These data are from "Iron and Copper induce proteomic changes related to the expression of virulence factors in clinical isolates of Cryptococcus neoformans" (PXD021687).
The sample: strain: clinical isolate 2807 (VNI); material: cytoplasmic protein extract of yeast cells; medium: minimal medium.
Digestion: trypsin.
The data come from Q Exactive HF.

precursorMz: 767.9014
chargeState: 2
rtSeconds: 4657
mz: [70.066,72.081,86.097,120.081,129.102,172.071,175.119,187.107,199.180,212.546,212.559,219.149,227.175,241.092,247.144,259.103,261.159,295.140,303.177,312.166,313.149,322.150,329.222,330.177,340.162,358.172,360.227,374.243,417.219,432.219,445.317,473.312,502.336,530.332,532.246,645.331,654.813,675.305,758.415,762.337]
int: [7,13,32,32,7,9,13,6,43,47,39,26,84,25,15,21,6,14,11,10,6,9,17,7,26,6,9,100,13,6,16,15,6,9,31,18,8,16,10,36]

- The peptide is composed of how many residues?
  The peptide has 16 residues.

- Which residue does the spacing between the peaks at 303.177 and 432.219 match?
  A gap of 129.042 fits glutamate (E), residue mass 129.043.

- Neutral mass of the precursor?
  1533.788 Da, calculated as (m/z − 1.00728) × 2.

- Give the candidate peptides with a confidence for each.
    LLFVGSGVSGGEEGAR (confidence 0.90)

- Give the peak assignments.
  72.081 immonium V; 86.097 immonium L/I; 120.081 immonium F; 175.119 y1+; 187.107 int VS; 199.180 a2+; 219.149 int FV-CO; 227.175 b2+; 247.144 int FV; 261.159 int LF; 303.177 y3+; 360.227 int LFV; 374.243 b3+; 432.219 y4+; 445.317 a4+; 473.312 b4+; 502.336 a5+; 530.332 b5+; 654.813 y14++; 675.305 y7+; 762.337 y8+

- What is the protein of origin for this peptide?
  6-phosphogluconate dehydrogenase, decarboxylating (CNAG_07561, J9VI11), residues 123 to 138 (other genes whose proteins hold it: 1).

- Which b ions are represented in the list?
  b2, b3, b4 and b5.